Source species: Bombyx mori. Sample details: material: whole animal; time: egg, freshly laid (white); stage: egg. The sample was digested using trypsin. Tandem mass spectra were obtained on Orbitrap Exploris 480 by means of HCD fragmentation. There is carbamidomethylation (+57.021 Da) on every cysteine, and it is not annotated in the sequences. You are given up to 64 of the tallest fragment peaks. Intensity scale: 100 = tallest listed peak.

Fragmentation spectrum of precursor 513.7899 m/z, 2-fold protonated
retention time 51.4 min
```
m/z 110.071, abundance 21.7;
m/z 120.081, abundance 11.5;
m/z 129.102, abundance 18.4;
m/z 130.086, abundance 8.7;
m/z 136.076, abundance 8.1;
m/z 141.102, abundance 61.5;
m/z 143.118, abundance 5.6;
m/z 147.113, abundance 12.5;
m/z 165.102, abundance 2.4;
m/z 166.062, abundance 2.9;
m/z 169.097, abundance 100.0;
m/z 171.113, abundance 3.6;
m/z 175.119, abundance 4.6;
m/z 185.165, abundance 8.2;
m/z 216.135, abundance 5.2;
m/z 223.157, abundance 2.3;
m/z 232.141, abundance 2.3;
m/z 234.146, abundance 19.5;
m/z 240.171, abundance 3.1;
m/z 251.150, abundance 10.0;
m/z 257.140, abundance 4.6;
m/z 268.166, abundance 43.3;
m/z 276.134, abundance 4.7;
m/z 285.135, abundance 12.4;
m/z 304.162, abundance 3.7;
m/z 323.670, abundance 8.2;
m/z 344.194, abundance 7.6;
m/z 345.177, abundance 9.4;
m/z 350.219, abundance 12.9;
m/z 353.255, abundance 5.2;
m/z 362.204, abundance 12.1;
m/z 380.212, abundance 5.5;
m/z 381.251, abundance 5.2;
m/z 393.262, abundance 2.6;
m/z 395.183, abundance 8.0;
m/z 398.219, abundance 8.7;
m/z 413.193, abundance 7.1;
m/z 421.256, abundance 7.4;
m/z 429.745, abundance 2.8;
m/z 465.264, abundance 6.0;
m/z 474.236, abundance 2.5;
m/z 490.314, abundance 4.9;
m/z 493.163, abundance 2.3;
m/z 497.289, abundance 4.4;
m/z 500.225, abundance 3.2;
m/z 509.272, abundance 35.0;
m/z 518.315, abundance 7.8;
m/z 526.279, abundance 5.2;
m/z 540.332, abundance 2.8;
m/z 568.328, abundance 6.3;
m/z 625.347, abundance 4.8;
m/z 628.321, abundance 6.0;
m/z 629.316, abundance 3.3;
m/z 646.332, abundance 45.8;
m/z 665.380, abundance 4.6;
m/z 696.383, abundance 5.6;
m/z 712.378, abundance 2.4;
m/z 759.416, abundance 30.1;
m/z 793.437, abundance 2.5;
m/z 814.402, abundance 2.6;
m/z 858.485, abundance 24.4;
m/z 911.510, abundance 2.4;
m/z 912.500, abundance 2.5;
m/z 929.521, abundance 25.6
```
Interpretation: PAVIHFQSK
Match confidence: firm
Modifications: none
Theoretical neutral mass: 1025.5658 Da
Precursor error: -0.6 ppm
Cleavages seen: 8 of 8
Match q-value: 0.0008
Neutral mass: 1025.565 Da
Specificity: one end was not made by the enzyme
Assigned peaks: 169.097 -> b2 | 141.102 -> a2 | 646.332 -> y5 | 268.166 -> b3 | 509.272 -> y4 | 759.416 -> y6 | 929.521 -> y8 | 858.485 -> y7 | 110.071 -> imm. H | 234.146 -> y2 | 129.102 -> y1-H2O | 350.219 -> int(VIH) | 147.113 -> y1 | 285.135 -> int(HF) | 362.204 -> y3 | 120.081 -> imm. F | 251.150 -> int(IH) | 345.177 -> y3-NH3 | 130.086 -> y1-NH3 | 398.219 -> int(IHF) | 323.670 -> y5++ | 344.194 -> y3-H2O | 421.256 -> int(AVIH) | 413.193 -> int(HFQ) | 628.321 -> y5-H2O | 465.264 -> y8++ | 143.118 -> int(AV-CO) | 380.212 -> y6++ | 381.251 -> b4 | 353.255 -> a4 | 216.135 -> y2-H2O | 526.279 -> int(IHFQ) | 276.134 -> int(FQ) | 257.140 -> int(HF-CO) | 665.380 -> b6 | 497.289 -> int(VIHF) | 171.113 -> int(AV) | 500.225 -> int(HFQS) | 240.171 -> a3 | 429.745 -> y7++ | 912.500 -> y8-NH3 | 793.437 -> b7 | 911.510 -> y8-H2O | 223.157 -> int(IH-CO)